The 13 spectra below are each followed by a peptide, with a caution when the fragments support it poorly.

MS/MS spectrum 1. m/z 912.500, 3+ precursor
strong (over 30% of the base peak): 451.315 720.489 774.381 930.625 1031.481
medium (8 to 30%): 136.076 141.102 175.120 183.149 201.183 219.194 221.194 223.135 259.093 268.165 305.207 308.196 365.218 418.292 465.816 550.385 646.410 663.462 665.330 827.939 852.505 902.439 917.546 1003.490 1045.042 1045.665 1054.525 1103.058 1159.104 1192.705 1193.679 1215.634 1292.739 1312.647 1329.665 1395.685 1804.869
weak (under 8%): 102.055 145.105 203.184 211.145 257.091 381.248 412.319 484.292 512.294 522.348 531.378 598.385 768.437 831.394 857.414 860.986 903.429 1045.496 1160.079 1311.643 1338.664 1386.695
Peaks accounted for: 102.055 imm(E), 175.120 y1, 223.135 y3(2+), 418.292 b1, 531.378 b2, 646.410 b3, 665.330 y11(2+), 857.414 y7, 917.546 b6, 1045.042 y18(2+), 1159.104 y20(2+), 1193.679 b8, 1292.739 b9, 1311.643 y11-H2O, 1312.647 y11-NH3, 1329.665 y11
Peptide: [iTRAQ8plex]-LIDLGTFEVIPFEVPAEDRNR with an M+1 precursor
Confidence in the match: confident, 99%
Modifications: an iTRAQ 8-plex tag on the N-terminus

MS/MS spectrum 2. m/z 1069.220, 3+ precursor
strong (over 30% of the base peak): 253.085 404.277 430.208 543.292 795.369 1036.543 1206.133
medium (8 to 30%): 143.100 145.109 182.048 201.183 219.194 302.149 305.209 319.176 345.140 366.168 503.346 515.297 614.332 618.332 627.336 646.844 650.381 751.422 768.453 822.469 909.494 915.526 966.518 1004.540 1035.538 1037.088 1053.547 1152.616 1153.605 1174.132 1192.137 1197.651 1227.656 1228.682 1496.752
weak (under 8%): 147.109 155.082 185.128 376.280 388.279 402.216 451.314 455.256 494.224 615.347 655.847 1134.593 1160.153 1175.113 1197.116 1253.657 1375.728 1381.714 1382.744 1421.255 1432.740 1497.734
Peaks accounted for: 155.082 int PG, 182.048 y1, 185.128 int IA, 253.085 y2, 302.149 int PGF, 305.209 cleaved tag, 345.140 int TGAD, 366.168 y3, 376.280 a1, 404.277 b1, 430.208 int PGFQ, 494.224 y4, 503.346 b2, 543.292 int PGFQI, 614.332 y8(2+), 650.381 b3, 751.422 b4, 768.453 int STFK[iTRAQ8plex], 795.369 y7, 822.469 b5, 909.494 b6, 966.518 b7, 1035.538 b8-H2O, 1053.547 b8, 1134.593 b9-H2O, 1152.616 b9, 1197.116 b18-H2O(2+), 1206.133 b18(2+), 1227.656 y8, 1253.657 b10, 1381.714 b12, 1432.740 b13-CH4SO, 1496.752 b13
Peptide: [iTRAQ8plex]-VVM[Oxidation]TASGSVTGADFSTFK[iTRAQ8plex]PGFQIAM[Dioxidation]
Confidence in the match: probable, 90%
Modifications: an iTRAQ 8-plex tag on the N-terminus, oxidation on M3, an iTRAQ 8-plex tag on K18 and dioxidation on M25

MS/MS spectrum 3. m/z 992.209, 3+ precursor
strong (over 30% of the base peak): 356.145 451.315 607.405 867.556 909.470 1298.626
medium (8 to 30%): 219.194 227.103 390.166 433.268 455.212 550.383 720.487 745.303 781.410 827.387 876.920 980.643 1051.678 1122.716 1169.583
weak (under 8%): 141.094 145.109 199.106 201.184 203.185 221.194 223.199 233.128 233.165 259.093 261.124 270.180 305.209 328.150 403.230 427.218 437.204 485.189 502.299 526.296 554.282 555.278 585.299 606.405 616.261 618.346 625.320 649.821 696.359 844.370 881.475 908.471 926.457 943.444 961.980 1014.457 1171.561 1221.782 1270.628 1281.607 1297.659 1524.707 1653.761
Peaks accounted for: 199.106 int EP-CO, 227.103 int EP, 233.128 int PY-CO, 259.093 int EE, 261.124 int PY, 270.180 int VVA, 305.209 cleaved tag, 356.145 int EPE, 390.166 int PYE, 403.230 int AALF, 433.268 b1, 451.315 y1, 455.212 int PEEV, 485.189 int EPEE, 550.383 y2, 554.282 int PEEVV, 607.405 y3, 616.261 int PYEPE, 618.346 b3, 625.320 int PEEVVA, 720.487 y4, 745.303 int PYEPEE, 781.410 b4, 867.556 y5, 881.475 a5, 909.470 b5, 980.643 y6, 1051.678 y7, 1122.716 y8, 1169.583 b7, 1221.782 y9, 1270.628 a8, 1281.607 b8-NH3, 1298.626 b8, 1524.707 b10, 1653.761 b11
Peptide: [iTRAQ8plex]-QGQYQPYEPEEVVAALFIGVK[iTRAQ8plex] with an M+1 precursor
Confidence in the match: confident, 99%
Modifications: an iTRAQ 8-plex tag on the N-terminus and an iTRAQ 8-plex tag on K21

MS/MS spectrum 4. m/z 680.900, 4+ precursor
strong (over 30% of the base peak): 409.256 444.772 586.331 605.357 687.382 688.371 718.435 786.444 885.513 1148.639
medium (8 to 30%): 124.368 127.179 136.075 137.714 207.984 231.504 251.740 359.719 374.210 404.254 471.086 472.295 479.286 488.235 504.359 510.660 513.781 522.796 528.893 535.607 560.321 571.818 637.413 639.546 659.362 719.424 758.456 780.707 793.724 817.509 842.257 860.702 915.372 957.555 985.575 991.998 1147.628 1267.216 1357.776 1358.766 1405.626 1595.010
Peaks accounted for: 136.075 imm(Y), 374.210 int PIY, 472.295 y4, 586.331 y5, 605.357 b4, 687.382 y6, 718.435 b5, 786.444 y7, 817.509 b6, 885.513 y8, 957.555 b8-H2O, 1147.628 y10, 1148.639 y10 isotope, 1357.776 y12
Peptide: [iTRAQ8plex]-AATGLVASSIVSPIYVVVTNPLSR with an M+2 precursor
Confidence in the match: probable, 90%
Modifications: an iTRAQ 8-plex tag on the N-terminus

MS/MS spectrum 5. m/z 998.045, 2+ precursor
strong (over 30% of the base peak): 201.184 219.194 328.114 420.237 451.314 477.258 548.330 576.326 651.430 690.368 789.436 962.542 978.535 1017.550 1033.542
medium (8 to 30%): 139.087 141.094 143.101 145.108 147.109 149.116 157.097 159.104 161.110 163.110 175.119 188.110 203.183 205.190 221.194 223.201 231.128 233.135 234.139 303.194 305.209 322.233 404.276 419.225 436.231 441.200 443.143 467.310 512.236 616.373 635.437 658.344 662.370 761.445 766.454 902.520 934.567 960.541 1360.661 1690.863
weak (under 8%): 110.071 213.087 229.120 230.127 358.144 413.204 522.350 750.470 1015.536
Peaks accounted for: 157.097 int GV, 305.209 cleaved tag, 420.237 b1, 451.314 y1, 477.258 b2, 522.350 y2, 548.330 a3, 576.326 b3, 635.437 y3, 662.370 a4, 690.368 b4, 761.445 a5, 789.436 b5, 902.520 b6, 978.535 y6, 1017.550 b7
Peptide: [iTRAQ8plex]-DGVNVLDP[Oxidation]DDLAK[iTRAQ8plex]
Confidence in the match: likely, 65%

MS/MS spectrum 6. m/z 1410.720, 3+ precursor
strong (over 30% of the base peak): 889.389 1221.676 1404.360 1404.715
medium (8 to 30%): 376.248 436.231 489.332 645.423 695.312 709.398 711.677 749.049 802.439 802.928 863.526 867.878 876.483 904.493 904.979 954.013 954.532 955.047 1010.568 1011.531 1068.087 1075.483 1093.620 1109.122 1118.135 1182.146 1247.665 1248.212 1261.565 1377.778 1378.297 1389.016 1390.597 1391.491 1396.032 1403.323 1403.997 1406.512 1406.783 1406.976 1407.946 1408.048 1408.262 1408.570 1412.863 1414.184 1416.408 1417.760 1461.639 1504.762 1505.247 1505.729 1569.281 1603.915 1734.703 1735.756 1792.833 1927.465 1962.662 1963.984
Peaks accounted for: 376.248 b1, 436.231 y3, 489.332 b2, 645.423 b4, 695.312 y6, 863.526 b6, 867.878 y16(2+), 889.389 y8, 1075.483 y10, 1093.620 b8, 1221.676 b9, 1261.565 y12, 1390.597 y13, 1404.360 p-NH3(3+), 1461.639 y14
Peptide: [iTRAQ8plex]-ALGVFATEQPVWFGVILTFIC[Carbamidomethyl]IAEGESVGHSGDNFR with an M+2 precursor
Confidence in the match: probable, 90%
Modifications: an iTRAQ 8-plex tag on the N-terminus and carbamidomethylation on C21

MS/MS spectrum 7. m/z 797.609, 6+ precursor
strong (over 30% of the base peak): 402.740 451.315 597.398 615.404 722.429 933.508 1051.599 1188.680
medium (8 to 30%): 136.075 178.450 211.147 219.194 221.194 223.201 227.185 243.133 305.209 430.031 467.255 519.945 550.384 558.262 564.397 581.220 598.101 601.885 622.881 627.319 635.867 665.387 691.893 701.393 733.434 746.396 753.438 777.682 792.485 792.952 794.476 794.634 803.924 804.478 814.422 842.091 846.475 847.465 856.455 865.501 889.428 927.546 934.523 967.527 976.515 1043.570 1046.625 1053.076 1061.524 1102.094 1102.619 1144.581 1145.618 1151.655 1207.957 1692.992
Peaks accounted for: 305.209 cleaved tag, 451.315 y1, 550.384 y2, 701.393 y17(3+), 722.429 y4, 733.434 b4, 804.478 b5, 933.508 b6, 1051.599 y17(2+), 1102.094 y18(2+), 1145.618 y8-H2O, 1151.655 y19(2+)
Peptide: [iTRAQ8plex]-DVTIAELETFDEVLAVGTAVVVTPVGSITRLDLQEAGDVK[iTRAQ8plex] with an M+2 precursor
Confidence in the match: possible, 60%

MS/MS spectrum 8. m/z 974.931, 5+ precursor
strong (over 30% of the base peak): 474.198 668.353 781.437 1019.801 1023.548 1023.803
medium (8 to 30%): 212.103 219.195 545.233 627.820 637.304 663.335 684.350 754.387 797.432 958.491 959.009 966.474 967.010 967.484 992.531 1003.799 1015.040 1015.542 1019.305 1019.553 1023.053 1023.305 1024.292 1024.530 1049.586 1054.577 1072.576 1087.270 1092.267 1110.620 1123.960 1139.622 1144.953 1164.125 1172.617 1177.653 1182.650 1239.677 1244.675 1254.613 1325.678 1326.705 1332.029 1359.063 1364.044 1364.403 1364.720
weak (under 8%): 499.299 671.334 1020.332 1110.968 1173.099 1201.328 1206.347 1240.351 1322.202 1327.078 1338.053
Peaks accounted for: 212.103 int PGG, 474.198 int PGGFD, 499.299 y5, 545.233 int PGGFDA, 668.353 b3, 781.437 b4, 992.531 b7, 1023.053 y17(2+), 1054.577 y25(3+), 1092.267 y26(3+), 1139.622 b8, 1144.953 y28(3+), 1182.650 y29(3+), 1206.347 y30(3+), 1244.675 y31(3+), 1254.613 b9, 1325.678 b10, 1364.044 y35(3+)
Peptide: [iTRAQ8plex]-FTDIPGGFDALSAISK[iTRAQ8plex]EGLGQIIGFIFFLEM[Dioxidation]IM[Oxidation]RPIGGR
Confidence in the match: unlikely, 30%

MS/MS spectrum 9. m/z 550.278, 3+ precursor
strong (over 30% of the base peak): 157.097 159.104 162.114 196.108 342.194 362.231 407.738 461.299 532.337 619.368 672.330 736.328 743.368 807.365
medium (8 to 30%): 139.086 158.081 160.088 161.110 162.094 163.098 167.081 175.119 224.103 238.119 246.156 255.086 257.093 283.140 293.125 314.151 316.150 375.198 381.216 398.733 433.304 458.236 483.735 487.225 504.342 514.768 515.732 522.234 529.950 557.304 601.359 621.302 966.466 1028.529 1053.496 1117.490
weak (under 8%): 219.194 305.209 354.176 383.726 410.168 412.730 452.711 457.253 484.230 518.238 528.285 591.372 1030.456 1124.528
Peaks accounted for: 175.119 y1, 246.156 y2, 305.209 cleaved tag, 362.231 b1, 375.198 y3, 433.304 a2, 458.236 y4-CH4SO, 461.299 b2, 483.735 y10-CH4SO(2+), 487.225 y9(2+), 504.342 a3, 515.732 y10(2+), 522.234 y4, 532.337 b3, 557.304 y5-CH4SO, 591.372 a4, 601.359 b4-H2O, 619.368 b4, 621.302 y5, 966.466 y10-CH4SO, 1028.529 b9, 1030.456 y10, 1053.496 y11-CH4SO, 1117.490 y11, 1124.528 y12-CH4SO
Peptide: [iTRAQ8plex]-GVASGSPAN[Ammonia-loss]VM[Oxidation]EAR
Confidence in the match: likely, 70%

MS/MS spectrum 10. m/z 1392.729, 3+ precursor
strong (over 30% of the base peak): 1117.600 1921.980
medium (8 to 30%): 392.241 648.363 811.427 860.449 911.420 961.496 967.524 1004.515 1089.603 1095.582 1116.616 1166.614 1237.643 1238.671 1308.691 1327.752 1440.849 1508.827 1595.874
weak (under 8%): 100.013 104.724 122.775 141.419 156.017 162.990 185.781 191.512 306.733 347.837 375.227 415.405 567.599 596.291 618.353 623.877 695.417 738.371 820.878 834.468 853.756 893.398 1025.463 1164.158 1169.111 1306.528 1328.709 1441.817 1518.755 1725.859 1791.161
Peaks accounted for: 392.241 b1, 648.363 y6, 811.427 y7, 961.496 y20(2+), 967.524 y9, 1004.515 b7, 1089.603 a8, 1095.582 y10, 1117.600 b8, 1166.614 y11, 1237.643 y12, 1308.691 y13, 1327.752 b10, 1440.849 b11, 1508.827 y15, 1921.980 y20
Peptide: [iTRAQ8plex]-SPEIESGIPLLDADGNDILPGATSSIAAAQGVYATTLSR with an M+1 precursor
Confidence in the match: likely, 80%
Alternative assignments: [iTRAQ8plex]-SPEIESGIPLLDADGN[Deamidated]DILPGATSSIAAAQGVYATTLSR (unlikely, 10%)
Deamidation and a 13C precursor both add about 1 Da.

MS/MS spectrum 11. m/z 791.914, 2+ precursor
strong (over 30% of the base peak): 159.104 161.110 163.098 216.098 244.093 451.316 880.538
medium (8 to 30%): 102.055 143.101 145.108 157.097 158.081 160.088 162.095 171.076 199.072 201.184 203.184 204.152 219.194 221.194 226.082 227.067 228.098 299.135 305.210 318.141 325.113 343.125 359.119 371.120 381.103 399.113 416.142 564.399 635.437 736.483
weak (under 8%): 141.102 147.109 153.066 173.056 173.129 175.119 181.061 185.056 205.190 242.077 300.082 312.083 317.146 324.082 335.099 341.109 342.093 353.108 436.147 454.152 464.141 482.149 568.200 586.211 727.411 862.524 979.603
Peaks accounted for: 102.055 imm(E), 216.098 a2, 226.082 b2-H2O, 227.067 b2-NH3, 244.093 b2, 305.210 cleaved tag, 317.146 int SGTA, 341.109 b3-H2O, 342.093 b3-NH3, 359.119 b3, 399.113 b4-NH3, 416.142 b4, 451.316 y1, 564.399 y2, 586.211 b6-H2O, 635.437 y3, 736.483 y4, 862.524 y6-H2O, 880.538 y6, 979.603 y7
Peptide: NEDGSTVSGTALK[iTRAQ8plex]
Confidence in the match: confident, 99%
Modifications: an iTRAQ 8-plex tag on K13

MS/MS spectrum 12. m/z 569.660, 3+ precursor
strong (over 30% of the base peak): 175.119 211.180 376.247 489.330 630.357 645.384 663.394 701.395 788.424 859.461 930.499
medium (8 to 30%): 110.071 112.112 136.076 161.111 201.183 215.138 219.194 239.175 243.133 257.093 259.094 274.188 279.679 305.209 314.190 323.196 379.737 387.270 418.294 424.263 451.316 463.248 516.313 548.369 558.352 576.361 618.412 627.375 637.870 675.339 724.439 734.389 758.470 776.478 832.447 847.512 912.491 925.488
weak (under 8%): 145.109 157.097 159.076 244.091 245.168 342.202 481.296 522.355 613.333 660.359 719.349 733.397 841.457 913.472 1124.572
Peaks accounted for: 159.076 int AS, 175.119 y1, 215.138 int EL-CO, 243.133 int EL, 244.091 int NE, 274.188 y2, 305.209 cleaved tag, 342.202 y6-H2O(2+), 376.247 b1, 387.270 y3, 489.330 b2, 516.313 y4, 548.369 a3, 558.352 b3-H2O, 576.361 b3, 613.333 y5-NH3, 630.357 y5, 645.384 b4-H2O, 663.394 b4, 701.395 y6, 758.470 b5-H2O, 776.478 b5, 788.424 y7, 841.457 y8-H2O, 847.512 b6, 859.461 y8, 912.491 y9-H2O, 913.472 y9-NH3, 930.499 y9
Peptide: [iTRAQ8plex]-ALSSIAASANELVR with an M+1 precursor
Confidence in the match: confident, 99%
Modifications: an iTRAQ 8-plex tag on the N-terminus

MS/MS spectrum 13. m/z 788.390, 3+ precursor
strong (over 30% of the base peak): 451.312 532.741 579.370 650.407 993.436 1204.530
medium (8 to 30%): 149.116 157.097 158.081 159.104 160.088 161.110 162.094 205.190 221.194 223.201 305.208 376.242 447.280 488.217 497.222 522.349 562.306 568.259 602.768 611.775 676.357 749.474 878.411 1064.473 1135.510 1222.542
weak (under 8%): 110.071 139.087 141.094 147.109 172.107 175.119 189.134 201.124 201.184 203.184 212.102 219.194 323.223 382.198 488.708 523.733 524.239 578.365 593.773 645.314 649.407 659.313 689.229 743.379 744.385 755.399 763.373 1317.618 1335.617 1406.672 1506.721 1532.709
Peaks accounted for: 305.208 cleaved tag, 376.242 b1, 447.280 b2, 451.312 y1, 522.349 y2, 562.306 b3, 579.370 y3, 650.407 y4, 659.313 b4-NH3, 676.357 b4, 743.379 y13(2+), 749.474 y5, 763.373 b5, 878.411 b6, 993.436 b7, 1064.473 b8, 1135.510 b9, 1204.530 b10-H2O, 1222.542 b10, 1317.618 b11-H2O, 1335.617 b11, 1406.672 b12
Peptide: [iTRAQ8plex]-AADNSDDAASIAGC[Trioxidation]VAGAK[iTRAQ8plex]
Confidence in the match: probable, 85%
Modifications: an iTRAQ 8-plex tag on the N-terminus, trioxidation on C14 and an iTRAQ 8-plex tag on K19

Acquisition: Sample organism: Phaeodactylum tricornutum. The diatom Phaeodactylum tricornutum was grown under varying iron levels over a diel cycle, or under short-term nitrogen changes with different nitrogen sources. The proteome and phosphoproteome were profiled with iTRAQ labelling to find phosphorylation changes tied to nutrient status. Proteins were digested with trypsin. Instrument | LTQ Orbitrap Velos.